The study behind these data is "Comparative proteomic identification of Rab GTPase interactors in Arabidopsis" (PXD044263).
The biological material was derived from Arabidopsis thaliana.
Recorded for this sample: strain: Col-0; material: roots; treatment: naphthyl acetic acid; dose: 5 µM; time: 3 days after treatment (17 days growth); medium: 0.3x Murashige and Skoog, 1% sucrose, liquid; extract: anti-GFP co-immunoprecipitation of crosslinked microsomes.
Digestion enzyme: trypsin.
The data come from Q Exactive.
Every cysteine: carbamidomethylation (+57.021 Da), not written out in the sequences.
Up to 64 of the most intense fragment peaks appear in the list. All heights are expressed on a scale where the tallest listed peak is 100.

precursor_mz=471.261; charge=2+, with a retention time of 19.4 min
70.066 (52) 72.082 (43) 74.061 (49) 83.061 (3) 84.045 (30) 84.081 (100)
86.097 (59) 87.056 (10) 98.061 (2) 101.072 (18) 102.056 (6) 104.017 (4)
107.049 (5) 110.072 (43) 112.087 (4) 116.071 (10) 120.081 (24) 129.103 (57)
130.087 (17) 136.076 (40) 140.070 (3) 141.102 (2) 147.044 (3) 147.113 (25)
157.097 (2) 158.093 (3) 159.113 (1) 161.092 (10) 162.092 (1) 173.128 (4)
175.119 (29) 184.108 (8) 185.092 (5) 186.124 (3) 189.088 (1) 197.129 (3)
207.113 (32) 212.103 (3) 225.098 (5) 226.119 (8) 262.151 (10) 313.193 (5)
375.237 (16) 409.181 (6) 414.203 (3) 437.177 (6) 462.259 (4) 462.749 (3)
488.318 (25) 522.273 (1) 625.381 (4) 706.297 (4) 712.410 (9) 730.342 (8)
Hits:
  QTSHLISR	0.99
Bond coverage: 6 of 7 | Order taken from the database: Q1-T2
What each peak is:
y1 175.12
y2 262.15
y3 375.24
y4 488.32
y5 625.38
y5^2 313.19
y6 712.41
y1-17 158.09
b2-18 212.10
b4-17 437.18
a1 101.07
precursor-18^2 462.26
precursor-17^2 462.75
imm(T) 74.06
imm(Q-17) 84.05
imm(L/I) 86.10
imm(H) 110.07
imm(R-17) 112.09